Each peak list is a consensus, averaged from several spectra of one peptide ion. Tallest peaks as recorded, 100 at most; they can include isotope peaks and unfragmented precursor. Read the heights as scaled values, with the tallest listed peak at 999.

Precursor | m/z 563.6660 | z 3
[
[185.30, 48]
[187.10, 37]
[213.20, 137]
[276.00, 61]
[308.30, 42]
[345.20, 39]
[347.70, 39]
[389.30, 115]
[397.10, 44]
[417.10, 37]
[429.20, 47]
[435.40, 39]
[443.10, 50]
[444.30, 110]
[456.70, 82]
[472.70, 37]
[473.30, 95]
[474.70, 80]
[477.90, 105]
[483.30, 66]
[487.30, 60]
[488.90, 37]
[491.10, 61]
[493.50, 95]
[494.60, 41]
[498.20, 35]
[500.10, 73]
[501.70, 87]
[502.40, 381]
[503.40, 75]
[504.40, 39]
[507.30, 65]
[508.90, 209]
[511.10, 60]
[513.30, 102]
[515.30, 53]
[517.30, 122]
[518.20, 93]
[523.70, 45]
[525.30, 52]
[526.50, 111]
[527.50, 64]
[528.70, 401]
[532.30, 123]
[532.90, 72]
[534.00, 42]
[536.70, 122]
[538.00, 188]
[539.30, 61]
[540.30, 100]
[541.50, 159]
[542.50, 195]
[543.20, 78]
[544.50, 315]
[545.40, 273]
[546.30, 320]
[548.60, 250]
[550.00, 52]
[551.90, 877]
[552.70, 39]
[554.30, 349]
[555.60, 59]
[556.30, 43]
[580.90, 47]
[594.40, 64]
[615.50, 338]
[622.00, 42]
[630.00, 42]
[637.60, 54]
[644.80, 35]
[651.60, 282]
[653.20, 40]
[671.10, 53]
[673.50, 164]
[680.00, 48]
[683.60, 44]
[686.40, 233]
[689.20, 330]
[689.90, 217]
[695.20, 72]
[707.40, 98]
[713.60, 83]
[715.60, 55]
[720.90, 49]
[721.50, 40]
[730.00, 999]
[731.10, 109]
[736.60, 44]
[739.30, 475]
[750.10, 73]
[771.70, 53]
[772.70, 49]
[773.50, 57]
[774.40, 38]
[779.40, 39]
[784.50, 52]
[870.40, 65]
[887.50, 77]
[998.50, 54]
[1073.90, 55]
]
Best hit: LVSFLLENSALLLEK (confident, 99%)
Modified residues: none
Calculated mass: 1687.9760 Da
Intensity explained: 36%
Species: Schizosaccharomyces pombe
Stretches of unproven order: L1-V2, S3-F4, S9-A10, E14-K15
Peak identities:
a2	185.30
b2	213.20
y3	389.30
y8++	444.30
b9-H2O++	493.50
y4	502.40
y4 iso1	503.40
y9++	508.90
b10-H2O++	528.70
b10++	538.00
b11++	594.40
y5	615.50
y11++	622.00
b6	673.50
y6 or y12-H2O++	686.40
b13++	707.40
y13-H2O++	730.00
y13++	739.30
y7	773.50
b7-H2O	784.50
y8	887.50

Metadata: Species sampled: Schizosaccharomyces pombe. Fragmentation was carried out by CID. Fragment tolerance: 0.5 m/z.